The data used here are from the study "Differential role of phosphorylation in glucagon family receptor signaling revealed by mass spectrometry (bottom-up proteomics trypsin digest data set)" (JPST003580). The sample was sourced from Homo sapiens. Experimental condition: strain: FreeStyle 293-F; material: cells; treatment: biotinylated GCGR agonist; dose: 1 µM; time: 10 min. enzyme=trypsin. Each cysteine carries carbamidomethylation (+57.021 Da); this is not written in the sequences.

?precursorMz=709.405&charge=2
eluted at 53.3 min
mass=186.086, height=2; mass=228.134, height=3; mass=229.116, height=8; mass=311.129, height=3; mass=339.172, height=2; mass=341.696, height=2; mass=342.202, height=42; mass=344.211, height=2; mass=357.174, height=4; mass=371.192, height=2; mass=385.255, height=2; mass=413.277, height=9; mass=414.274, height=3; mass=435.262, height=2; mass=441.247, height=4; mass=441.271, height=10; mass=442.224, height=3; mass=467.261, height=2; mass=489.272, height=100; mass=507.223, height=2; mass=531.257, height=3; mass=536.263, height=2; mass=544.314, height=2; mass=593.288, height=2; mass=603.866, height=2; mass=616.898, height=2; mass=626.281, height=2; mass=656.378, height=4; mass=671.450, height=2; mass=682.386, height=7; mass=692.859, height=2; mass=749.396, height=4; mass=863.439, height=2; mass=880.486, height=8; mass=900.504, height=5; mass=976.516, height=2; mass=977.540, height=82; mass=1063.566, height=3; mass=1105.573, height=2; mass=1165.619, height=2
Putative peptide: VELVPPTPAEIPR
Certainty: secure
Other possibilities: none found
Mods: none
Backbone bonds with an ion: 6 of 12
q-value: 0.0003
Ions assigned: 385.255 -> y_3 | 682.386 -> y_6 | 341.696 -> y_6^2 | 880.486 -> y_8 | 977.540 -> y_9 | 489.272 -> y_9^2 | 229.116 -> b_2 | 342.202 -> b_3 | 441.271 -> b_4 | 413.277 -> a_4 | 593.288 -> internal-PPTPAE